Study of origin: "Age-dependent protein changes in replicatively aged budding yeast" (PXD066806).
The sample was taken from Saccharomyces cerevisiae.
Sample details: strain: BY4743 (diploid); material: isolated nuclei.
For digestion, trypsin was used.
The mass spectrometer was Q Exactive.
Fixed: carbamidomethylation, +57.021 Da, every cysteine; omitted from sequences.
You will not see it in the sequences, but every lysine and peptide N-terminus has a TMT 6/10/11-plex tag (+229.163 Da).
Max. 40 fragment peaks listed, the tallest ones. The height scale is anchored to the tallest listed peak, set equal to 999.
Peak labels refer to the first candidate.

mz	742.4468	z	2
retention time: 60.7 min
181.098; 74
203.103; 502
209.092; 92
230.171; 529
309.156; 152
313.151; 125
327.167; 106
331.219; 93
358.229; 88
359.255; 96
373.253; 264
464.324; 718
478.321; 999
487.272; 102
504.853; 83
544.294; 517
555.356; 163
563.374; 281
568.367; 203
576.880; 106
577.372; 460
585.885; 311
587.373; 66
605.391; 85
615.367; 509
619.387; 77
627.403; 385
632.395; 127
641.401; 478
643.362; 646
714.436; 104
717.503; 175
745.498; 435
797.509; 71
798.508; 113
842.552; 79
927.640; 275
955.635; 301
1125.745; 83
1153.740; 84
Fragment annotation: y2 = 203.103 | b1 = 331.219 | b3 = 745.498 | b4 = 842.552 | b5 = 955.635 | b5 2+ = 478.321 | b7 = 1153.740 | b7 2+ = 577.372 | b8 2+ = 641.401 | y3-H2O = 313.151 | b7-H2O 2+ = 568.367 | b8-H2O 2+ = 632.395 | a3 = 717.503 | a5 = 927.640 | a7 = 1125.745 | int. PTQ-H2O = 309.156 | int. PTQ = 327.167 | cleaved tag = 230.171
Best hit: TGKPLPTQPS (confidence 0.99)
Formula: C61[13C]8H116N14[15N]2O19; Monoisotopic mass: 1482.8812 Da; Cleavages seen: 6 of 9; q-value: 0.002; Source protein: Vacuolar protein sorting-associated protein 1 (VPS1, P21576); Termini: one end was not made by the enzyme; Stretches of unproven order: G2-K3, P6-T7, P9-S10